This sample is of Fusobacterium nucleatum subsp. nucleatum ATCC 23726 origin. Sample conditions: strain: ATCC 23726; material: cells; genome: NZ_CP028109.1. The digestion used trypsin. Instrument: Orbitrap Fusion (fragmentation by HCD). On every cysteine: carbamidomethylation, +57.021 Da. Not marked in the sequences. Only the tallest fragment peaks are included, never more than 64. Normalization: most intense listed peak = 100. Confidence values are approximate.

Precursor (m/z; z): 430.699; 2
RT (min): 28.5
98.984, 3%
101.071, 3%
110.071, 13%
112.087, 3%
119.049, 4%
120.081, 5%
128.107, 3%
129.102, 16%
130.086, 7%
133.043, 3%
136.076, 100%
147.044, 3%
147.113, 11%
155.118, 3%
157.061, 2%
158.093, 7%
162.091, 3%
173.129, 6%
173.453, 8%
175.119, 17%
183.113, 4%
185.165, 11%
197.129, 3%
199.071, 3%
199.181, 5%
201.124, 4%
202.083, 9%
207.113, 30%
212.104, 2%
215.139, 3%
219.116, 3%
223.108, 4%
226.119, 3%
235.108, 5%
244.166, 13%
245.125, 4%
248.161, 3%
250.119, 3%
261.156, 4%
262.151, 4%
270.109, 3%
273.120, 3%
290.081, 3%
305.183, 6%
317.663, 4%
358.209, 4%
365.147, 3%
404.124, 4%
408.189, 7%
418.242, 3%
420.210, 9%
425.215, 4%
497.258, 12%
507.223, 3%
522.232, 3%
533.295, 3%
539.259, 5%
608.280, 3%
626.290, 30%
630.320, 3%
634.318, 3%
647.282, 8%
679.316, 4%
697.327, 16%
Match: YASNYSR (confidence 99%)
PTMs: none | Calculated mass: 859.3824 Da | Bonds covered: 6 of 6 | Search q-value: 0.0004 | Protein match: Peptidase S8/S53 domain-containing protein (HMPREF0397_1075, D5RCZ0) | Location: 273-279 | Precursor neutral mass: 859.383 Da
Annotation: imm(R-NH3) (112.09); imm(Y) (136.08); y1-NH3 (158.09); y1 (175.12); int. SN (202.08); a2 (207.11); b2 (235.11); y2-NH3 (245.13); y2 (262.15); int. ASN (273.12); int. SNY (365.15); y3-NH3 (408.19); y3 (425.22); y4-NH3 (522.23); y4 (539.26); y5-H2O (608.28); y5 (626.29); y6-H2O (679.32); y6 (697.33)